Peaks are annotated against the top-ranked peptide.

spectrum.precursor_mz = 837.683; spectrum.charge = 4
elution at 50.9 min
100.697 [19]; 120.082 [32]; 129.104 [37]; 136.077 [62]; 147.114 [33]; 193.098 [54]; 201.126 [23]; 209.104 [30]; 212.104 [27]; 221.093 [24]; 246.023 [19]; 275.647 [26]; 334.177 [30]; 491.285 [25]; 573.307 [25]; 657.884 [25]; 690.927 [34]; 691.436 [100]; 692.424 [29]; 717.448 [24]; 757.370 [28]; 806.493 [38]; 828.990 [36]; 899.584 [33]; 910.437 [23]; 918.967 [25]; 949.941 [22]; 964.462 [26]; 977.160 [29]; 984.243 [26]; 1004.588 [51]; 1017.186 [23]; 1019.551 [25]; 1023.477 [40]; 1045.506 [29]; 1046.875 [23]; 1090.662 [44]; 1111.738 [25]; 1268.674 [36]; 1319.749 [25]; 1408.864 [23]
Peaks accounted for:
y_1 +K: 147.11
y_4 +TDK: 491.29
y_6 +LI: 717.45
y_9 +PYI: 1090.66
y_22++: 1268.67
b_2 +GY: 221.09
b_3 +I: 334.18
y_1-H2O: 129.10
b_17-NH3++: 949.94
a_2: 193.10
imm(Y): 136.08
Hits:
1) GYISPYMITDTDKMEAVLNDPYILITDKK [0.90]
Bonds covered: 7 of 28
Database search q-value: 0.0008
From protein: Chaperonin GroEL (groEL, A0A8S0XW11)
Protein positions: 196-224
Species: Acididesulfobacillus acetoxydans
Measured neutral mass: 3346.703 Da

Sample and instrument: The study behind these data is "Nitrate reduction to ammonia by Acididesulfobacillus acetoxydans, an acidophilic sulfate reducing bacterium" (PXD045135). The sample was sourced from Acididesulfobacillus acetoxydans. The sample: strain: DSM 29876; material: cells; medium: anoxic basal medium with glycerol and yeast extract; time: mid-exponential phase; treatment: nitrate as electron acceptor (20 mM nitrate). Digestion enzyme: trypsin. Instrument: Orbitrap Exploris 480, HCD.